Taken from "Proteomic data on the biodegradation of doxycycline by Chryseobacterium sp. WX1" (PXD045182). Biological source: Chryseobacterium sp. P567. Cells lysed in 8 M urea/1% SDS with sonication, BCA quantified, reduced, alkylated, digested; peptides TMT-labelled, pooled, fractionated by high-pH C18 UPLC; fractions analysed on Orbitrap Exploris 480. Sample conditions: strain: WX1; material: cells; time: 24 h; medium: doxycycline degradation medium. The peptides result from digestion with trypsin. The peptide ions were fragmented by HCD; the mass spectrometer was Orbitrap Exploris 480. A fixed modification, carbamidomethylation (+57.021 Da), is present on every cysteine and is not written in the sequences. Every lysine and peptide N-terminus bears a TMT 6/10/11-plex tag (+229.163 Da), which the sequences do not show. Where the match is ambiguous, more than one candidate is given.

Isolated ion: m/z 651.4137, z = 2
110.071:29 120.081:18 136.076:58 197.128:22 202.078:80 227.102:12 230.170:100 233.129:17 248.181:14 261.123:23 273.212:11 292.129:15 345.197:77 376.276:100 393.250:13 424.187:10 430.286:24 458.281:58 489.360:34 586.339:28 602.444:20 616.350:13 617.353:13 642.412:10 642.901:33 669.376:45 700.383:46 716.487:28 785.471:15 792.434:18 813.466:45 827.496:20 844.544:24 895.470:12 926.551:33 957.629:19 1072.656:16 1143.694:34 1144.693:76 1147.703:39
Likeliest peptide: DIQNLIK [0.99]
PTMs: only the fixed ones; Chemical formula: C53[13C]8H106N12[15N]2O16; Error: +0.6 ppm; Matched intensity: 53%; Bond coverage: 6 of 6; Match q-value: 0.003; Order not shown by the fragments: none
Labelled peaks: 230.170 tag ion; 345.197 b1; 376.276 y1; 430.286 a2; 458.281 b2; 489.360 y2; 586.339 b3; 602.444 y3; 642.412 precursor-H2O²⁺; 642.901 precursor-NH3²⁺; 700.383 b4; 716.487 y4; 785.471 a5; 813.466 b5; 844.544 y5; 926.551 b6; 957.629 y6